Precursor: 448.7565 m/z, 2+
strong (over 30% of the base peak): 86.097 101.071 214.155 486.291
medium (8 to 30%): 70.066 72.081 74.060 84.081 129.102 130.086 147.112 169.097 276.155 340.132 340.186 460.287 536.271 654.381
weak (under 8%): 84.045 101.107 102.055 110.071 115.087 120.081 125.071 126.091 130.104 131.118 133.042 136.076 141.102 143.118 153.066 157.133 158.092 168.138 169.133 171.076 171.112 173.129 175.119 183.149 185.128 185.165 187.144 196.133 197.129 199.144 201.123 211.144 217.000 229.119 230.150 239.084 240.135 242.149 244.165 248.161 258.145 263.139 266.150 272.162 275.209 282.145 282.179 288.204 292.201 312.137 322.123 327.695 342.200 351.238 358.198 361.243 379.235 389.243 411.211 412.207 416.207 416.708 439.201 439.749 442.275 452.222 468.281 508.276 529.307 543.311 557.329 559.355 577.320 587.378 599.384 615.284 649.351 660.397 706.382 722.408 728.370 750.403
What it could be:
* ITYGTITK (50%)
* LPAEPLEK (20%)
* SIAYTLTK (5%)
Measured neutral mass: 895.498 Da
Fragment matches for the leading candidate: 74.060 -> immonium T | 84.081 -> immonium K-NH3 | 86.097 -> immonium L/I | 101.107 -> immonium K | 129.102 -> y1-H2O | 130.086 -> y1-NH3 | 130.104 -> y1-H2O 13C | 136.076 -> immonium Y | 147.112 -> y1 | 187.144 -> a2 | 197.129 -> b2-H2O | 230.150 -> y2-H2O | 248.161 -> y2 | 272.162 -> GTI internal | 361.243 -> y3 | 439.749 -> prec-H2O(2+) | 508.276 -> a5 | 536.271 -> b5 | 649.351 -> b6 | 722.408 -> a7 | 750.403 -> b7

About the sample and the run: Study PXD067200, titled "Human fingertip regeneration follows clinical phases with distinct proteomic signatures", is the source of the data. This one is from Homo sapiens. Recorded for this sample: material: wound fluid; clinical group: fingertip amputation wound; treatment: silicone finger cap. The proteins underwent trypsin digestion. MS/MS acquired on Q Exactive HF.